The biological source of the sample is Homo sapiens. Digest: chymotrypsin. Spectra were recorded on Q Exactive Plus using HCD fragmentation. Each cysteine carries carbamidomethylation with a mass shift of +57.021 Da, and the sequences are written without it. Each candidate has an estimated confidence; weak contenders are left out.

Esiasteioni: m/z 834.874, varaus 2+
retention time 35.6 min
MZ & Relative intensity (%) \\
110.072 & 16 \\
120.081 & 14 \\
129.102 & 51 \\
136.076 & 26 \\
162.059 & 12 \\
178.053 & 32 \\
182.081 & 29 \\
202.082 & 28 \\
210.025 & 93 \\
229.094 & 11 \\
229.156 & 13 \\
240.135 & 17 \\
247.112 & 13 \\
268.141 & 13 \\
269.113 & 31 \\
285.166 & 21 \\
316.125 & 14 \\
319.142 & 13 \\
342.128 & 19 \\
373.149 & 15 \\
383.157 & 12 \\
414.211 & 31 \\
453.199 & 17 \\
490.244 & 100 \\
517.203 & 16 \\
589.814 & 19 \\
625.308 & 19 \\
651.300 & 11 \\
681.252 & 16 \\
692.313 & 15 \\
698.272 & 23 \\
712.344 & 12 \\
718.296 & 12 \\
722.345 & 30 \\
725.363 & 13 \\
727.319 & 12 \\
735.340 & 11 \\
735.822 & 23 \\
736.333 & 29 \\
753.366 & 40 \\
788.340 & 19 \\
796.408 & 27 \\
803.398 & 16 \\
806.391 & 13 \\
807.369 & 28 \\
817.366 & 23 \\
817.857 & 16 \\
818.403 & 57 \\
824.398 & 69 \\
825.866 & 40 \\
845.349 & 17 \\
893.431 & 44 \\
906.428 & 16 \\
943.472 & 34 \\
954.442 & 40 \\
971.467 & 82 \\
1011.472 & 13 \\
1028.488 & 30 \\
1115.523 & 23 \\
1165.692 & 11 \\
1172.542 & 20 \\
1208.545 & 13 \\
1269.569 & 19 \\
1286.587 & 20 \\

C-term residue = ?
Y = tyrosine.

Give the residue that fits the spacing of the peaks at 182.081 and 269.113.
It works out to 87.032, which fits serine (S) (residue mass 87.032).

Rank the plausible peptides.
1. QREPNQAFGSGNNSY - 99%

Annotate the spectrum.
| m/z | ion |
|---|---|
| 971.467 | b8 |
| 824.398 | b7 |
| 825.866 | prec-H2O(2+) |
| 954.442 | b8-NH3 |
| 753.366 | b6 |
| 943.472 | a8 |
| 414.211 | b3 |
| 269.113 | y2 |
| 1028.488 | b9 |
| 736.333 | b6-NH3 |
| 182.081 | y1 |
| 202.082 | internal NS |
| 807.369 | b7-NH3 |
| 796.408 | a7 |
| 136.076 | immonium Y |
| 698.272 | y7 |
| 1115.523 | b10 |
| 735.822 | b14-NH3(2+) |
| 285.166 | b2 |
| 1286.587 | b12 |
| 1172.542 | b11 |
| 625.308 | b5 |
| 1269.569 | b12-NH3 |
| 845.349 | y8 |
| 681.252 | y7-NH3 |
| 373.149 | internal SGNN |
| 316.125 | internal NNS |
| 120.081 | immonium F |
| 725.363 | a6 |
| 1011.472 | b9-NH3 |
| 268.141 | b2-NH3 |
| 806.391 | b7-H2O |
| 383.157 | y3 |
| 229.094 | internal NN |

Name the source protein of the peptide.
TAR DNA-binding protein 43 (TARDBP, Q13148), residues 360 to 374.

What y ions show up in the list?
y1, y2, y3, y7 and y8.

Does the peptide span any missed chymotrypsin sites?
1 found, after F8.